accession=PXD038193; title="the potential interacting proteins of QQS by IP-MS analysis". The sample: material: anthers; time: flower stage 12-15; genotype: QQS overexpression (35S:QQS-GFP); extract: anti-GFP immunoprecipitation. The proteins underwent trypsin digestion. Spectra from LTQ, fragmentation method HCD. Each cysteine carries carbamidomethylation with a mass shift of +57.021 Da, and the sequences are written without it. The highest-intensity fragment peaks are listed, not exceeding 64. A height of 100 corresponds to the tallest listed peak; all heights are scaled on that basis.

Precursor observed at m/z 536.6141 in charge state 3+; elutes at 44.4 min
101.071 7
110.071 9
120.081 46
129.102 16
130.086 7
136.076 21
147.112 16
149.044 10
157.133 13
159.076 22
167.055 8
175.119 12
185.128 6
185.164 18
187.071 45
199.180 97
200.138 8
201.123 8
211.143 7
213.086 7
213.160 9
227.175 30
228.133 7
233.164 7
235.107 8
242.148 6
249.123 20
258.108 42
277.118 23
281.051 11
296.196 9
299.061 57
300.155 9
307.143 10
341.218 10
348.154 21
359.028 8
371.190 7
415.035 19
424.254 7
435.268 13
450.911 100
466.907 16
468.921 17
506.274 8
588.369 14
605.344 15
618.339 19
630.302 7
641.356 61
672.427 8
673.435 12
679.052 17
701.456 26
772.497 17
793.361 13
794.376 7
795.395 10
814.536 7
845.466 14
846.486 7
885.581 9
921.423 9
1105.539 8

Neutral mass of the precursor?
That works out to 1606.820 Da: (m/z − 1.00728) × 3.

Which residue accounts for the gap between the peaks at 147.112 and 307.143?
A difference of 160.031 is observed; it matches cysteine (C) with carbamidomethylation, residue mass 160.031.

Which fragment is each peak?
101.071 = Q immonium; 110.071 = H immonium; 120.081 = F immonium; 129.102 = y1-H2O; 130.086 = y1-NH3; 136.076 = Y immonium; 147.112 = y1; 199.180 = a2; 227.175 = b2; 307.143 = y2; 348.154 = FEA internal; 630.302 = y5; 793.361 = y6; 921.423 = y7; 1105.539 = y9

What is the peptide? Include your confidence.
LLFEALQYSHVCK, 0.99

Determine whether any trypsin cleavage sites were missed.
It has none.

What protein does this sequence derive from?
Sedoheptulose-1,7-bisphosphatase, chloroplastic (At3g55800, P46283), residues 139 to 151; the same sequence is also encoded elsewhere (other genes: 1).

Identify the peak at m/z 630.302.
What appears at m/z 630.302 is y5, namely the last 5 residues (SHVCK), charge 1+.